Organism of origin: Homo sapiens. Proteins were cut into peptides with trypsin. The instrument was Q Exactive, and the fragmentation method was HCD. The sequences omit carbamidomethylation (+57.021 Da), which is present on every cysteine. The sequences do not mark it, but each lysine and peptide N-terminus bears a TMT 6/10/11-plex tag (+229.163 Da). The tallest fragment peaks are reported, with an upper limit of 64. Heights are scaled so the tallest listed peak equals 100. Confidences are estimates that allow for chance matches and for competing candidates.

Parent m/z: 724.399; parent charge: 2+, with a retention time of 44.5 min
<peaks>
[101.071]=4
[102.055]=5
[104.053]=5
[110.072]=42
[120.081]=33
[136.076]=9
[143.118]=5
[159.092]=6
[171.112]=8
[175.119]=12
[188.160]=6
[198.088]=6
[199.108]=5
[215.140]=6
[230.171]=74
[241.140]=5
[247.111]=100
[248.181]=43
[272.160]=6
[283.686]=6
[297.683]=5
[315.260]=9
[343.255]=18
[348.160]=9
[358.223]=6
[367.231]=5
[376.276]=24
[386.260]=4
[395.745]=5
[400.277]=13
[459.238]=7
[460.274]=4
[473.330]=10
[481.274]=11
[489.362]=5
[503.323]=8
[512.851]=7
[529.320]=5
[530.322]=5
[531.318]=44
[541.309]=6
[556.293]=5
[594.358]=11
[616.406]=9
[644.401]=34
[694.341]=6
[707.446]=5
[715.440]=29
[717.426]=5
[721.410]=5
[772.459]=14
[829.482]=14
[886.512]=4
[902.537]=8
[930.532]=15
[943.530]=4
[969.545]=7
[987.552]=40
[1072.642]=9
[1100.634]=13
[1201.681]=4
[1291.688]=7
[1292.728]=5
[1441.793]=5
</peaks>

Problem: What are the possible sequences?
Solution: LGMIAGGTGITPM
Match probability: 0.99
Alternative assignments: none

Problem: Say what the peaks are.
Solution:
- 247.111: y2
- 230.171: cleaved tag
- 531.318: b3
- 987.552: b9
- 644.401: b4
- 715.440: b5
- 343.255: b1
- 930.532: b8
- 829.482: b7
- 772.459: b6
- 1100.634: b10
- 400.277: b2
- 348.160: y3
- 315.260: a1
- 1072.642: a10
- 616.406: a4
- 171.112: int. GI
- 503.323: a3
- 902.537: a8
- 969.545: b9-H2O
- 272.160: int. TGI
- 215.140: int. IT
- 199.108: int. TP
- 143.118: int. GI-CO
- 104.053: imm. M
- 1201.681: b11

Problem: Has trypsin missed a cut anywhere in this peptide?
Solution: None present.

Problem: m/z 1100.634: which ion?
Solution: It is b10 at m/z 1100.634: the first 10 residues (LGMIAGGTGI), charge 1+.